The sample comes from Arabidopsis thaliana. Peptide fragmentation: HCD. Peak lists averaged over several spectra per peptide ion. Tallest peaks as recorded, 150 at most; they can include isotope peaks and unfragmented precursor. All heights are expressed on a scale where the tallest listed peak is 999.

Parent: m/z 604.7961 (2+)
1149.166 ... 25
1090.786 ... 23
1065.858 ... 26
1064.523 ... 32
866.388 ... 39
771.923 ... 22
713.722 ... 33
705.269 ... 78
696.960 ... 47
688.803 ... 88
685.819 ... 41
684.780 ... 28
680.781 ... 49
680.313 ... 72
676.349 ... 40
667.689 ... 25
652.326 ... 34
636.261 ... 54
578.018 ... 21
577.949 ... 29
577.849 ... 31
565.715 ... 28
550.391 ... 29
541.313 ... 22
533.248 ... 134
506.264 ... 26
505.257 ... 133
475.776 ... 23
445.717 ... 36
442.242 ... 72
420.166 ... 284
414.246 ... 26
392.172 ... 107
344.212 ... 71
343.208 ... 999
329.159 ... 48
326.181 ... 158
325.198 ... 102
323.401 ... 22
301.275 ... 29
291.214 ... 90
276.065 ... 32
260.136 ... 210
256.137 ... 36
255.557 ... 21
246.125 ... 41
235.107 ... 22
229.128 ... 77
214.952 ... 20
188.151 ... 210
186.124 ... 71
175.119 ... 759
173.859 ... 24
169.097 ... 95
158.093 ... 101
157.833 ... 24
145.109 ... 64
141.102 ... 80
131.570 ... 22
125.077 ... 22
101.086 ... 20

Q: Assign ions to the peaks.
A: 141.102 = PA-CO internal; 145.109 = intact tag; 158.093 = y1-NH3; 169.097 = PA internal; 175.119 = y1; 229.128 = y2-NH3; 256.137 = y5-H2O++; 260.136 = b1; 325.198 = y3-H2O; 326.181 = y3-NH3; 343.208 = y3; 344.212 = y3 iso1; 392.172 = a2; 420.166 = b2; 505.257 = a3; 506.264 = a3 iso1; 533.248 = b3; 652.326 = a4; 676.349 = y6; 680.313 = b4; 866.388 = b6

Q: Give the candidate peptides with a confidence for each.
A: (+144.10)-DC(+57.02)LFADPAR [firm]

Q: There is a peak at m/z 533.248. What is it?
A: The identity of the m/z 533.248 peak is b3: the first 3 residues (DCL), charge 1+.